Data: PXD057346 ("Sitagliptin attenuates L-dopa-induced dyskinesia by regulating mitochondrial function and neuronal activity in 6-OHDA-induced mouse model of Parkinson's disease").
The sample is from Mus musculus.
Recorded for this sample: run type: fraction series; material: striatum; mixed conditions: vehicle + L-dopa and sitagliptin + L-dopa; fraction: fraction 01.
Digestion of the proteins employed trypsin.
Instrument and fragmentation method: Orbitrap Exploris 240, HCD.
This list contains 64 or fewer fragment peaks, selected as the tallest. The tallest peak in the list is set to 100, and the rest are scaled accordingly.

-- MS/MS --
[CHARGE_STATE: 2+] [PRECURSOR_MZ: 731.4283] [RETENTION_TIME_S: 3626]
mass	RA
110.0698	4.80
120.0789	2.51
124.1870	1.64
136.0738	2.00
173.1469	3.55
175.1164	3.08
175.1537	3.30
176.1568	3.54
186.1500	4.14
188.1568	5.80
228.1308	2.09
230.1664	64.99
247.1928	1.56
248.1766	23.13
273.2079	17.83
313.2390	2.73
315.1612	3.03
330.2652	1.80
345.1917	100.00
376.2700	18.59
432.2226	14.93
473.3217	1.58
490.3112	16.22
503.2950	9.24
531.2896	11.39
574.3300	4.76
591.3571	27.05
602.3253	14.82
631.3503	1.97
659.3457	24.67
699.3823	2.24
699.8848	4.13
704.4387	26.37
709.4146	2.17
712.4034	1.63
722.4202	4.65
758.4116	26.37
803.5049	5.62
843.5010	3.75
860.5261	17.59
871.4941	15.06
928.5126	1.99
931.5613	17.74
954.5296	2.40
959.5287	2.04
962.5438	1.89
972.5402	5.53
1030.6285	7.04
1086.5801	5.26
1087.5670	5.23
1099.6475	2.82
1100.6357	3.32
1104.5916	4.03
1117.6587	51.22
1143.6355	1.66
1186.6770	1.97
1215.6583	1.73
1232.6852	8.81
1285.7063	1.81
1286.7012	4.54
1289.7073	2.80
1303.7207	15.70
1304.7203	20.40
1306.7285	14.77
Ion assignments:
ion	m/z
int VAG	228.1308
intact tag	230.1664
int SVAG	315.1612
b1	345.1917
y1	376.2700
b2	432.2226
y2	490.3112
a3	503.2950
b3	531.2896
y3-NH3	574.3300
y3	591.3571
b4	602.3253
a5	631.3503
b5	659.3457
y4	704.4387
prec-H2O++	722.4202
b6	758.4116
y5	803.5049
y6-NH3	843.5010
y6	860.5261
b7	871.4941
y7	931.5613
b8-H2O	954.5296
b8	972.5402
y8	1030.6285
b9	1086.5801
y9-H2O	1099.6475
y9-NH3	1100.6357
y9	1117.6587
Candidate: (+229.16)-N(+0.98)SVAGVLTNK(+229.16)
Confidence: 99%
Mods: a TMT 6/10/11-plex tag on the N-terminus, deamidation on N1 and a TMT 6/10/11-plex tag on K10
Molecular formula: C58[13C]8H114N14[15N]2O20
Monoisotopic mass: 1460.8604 Da
Bond coverage: 9 of 9
Observed mass: 1460.842 Da
Order not shown by the fragments: none